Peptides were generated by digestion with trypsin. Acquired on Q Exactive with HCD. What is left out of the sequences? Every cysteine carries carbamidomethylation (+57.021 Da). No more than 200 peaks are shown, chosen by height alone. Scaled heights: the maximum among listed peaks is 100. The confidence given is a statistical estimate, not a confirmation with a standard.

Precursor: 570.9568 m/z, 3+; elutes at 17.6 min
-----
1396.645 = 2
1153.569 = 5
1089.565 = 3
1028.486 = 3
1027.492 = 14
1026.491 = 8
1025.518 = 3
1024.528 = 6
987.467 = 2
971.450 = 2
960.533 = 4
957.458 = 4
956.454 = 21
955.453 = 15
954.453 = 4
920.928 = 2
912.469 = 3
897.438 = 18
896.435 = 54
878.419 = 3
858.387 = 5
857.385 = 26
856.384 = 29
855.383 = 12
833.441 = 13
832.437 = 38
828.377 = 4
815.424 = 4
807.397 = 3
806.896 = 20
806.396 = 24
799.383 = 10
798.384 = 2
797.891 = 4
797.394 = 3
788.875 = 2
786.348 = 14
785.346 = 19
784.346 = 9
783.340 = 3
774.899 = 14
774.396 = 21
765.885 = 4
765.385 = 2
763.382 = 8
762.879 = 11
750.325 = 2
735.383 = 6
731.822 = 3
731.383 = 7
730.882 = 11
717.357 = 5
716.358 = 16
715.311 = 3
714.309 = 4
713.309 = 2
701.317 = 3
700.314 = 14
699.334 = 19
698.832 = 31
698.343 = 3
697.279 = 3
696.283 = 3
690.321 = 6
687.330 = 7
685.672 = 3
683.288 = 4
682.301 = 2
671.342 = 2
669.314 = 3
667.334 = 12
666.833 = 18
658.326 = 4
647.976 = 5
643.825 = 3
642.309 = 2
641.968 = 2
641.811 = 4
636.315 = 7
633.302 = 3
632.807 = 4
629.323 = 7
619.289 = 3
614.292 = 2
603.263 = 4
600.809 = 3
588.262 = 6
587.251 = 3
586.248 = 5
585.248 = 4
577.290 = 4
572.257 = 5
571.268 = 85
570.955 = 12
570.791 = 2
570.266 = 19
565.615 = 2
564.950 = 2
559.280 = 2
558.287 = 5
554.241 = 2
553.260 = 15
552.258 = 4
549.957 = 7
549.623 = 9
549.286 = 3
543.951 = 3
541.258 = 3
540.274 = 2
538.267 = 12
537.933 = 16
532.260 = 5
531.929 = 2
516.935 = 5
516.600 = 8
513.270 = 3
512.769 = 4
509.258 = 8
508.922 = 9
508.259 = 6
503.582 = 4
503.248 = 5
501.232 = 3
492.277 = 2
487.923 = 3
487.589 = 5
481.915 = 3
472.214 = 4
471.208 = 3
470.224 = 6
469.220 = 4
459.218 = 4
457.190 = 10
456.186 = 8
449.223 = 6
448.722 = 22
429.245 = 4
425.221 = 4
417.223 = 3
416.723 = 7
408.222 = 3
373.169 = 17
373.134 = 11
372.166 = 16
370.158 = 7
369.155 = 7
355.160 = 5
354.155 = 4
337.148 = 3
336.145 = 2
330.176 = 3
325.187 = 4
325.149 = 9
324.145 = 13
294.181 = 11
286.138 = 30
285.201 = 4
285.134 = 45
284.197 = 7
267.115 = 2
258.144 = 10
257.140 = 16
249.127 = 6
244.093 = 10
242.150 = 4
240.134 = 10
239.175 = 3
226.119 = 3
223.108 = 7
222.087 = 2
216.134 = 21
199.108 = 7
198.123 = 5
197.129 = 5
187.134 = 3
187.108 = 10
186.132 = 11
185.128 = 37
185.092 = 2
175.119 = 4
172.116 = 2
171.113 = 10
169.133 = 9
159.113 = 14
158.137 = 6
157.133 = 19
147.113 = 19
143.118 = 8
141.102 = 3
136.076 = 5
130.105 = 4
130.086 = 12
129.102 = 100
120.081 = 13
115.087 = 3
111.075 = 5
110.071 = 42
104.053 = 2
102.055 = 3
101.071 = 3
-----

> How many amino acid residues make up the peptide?
14 residues long.

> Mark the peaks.
y1 (147.113), y2 (294.181), y3 (425.221), y5 (700.314), y6 (799.383), y7 (896.435), y7²⁺ (448.722), y8 (1024.528), y8²⁺ (512.769), y9 (1153.569), y9²⁺ (577.290), y10²⁺ (641.811), y11 (1396.645), y11²⁺ (698.832), y12²⁺ (762.879), y12³⁺ (508.922), y13²⁺ (806.396), y13³⁺ (537.933), b2 (187.108), b4 (429.245), b5 (558.287), b6 (687.330), b7 (815.424), b8 (912.469), b11²⁺ (643.825), y1-H2O (129.102), y1-NH3 (130.086), y4-CH4SO (508.259), y4-H2O (554.241), y5-CH4SO (636.315), y5-NH3 (683.288), y6-CH4SO (735.383), y7-CH4SO (832.437), y7-CH4SO²⁺ (416.723), y8-CH4SO (960.533), y10-H2O²⁺ (632.807), y11-CH4SO²⁺ (666.833), y11-NH3²⁺ (690.321), y12-CH4SO²⁺ (730.882), y13-CH4SO²⁺ (774.396), y13-H2O²⁺ (797.394), b5-H2O (540.274), b5-NH3 (541.258), b6-H2O (669.314), a2 (159.113), precursor-CH4SO³⁺ (549.623), precursor-H2O³⁺ (564.950), precursor³⁺ (570.955), int. PVQ (325.187), int. SKN (330.176), int. NEE (373.134), int. SKNE (459.218), int. KNEE (501.232), int. PVQM[Oxidation]M (603.263), int. PVQM[Oxidation]MF (750.325), imm. Q (101.071), imm. E (102.055), imm. M (104.053), imm. F (120.081), y1-H2O M+1 (130.105), y7-CH4SO²⁺ M+1 (417.223), y7²⁺ M+1 (449.223), y12³⁺ M+1 (509.258), y8²⁺ M+1 (513.270), y13³⁺ M+1 (538.267), precursor-CH4SO³⁺ M+1 (549.957), y10²⁺ M+1 (642.309), y11-CH4SO²⁺ M+1 (667.334), y11²⁺ M+1 (699.334), y5 M+1 (701.317), y12-CH4SO²⁺ M+1 (731.383), y12²⁺ M+1 (763.382), y13-CH4SO²⁺ M+1 (774.899), y13-H2O²⁺ M+1 (797.891), y13²⁺ M+1 (806.896), y13²⁺ M+2 (807.397), y7-CH4SO M+1 (833.441), y7 M+1 (897.438)

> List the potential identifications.
VSKNEEKPVQM[Oxidation]MFK [90%]; or VSKNEEKPVQMM[Oxidation]FK [10%]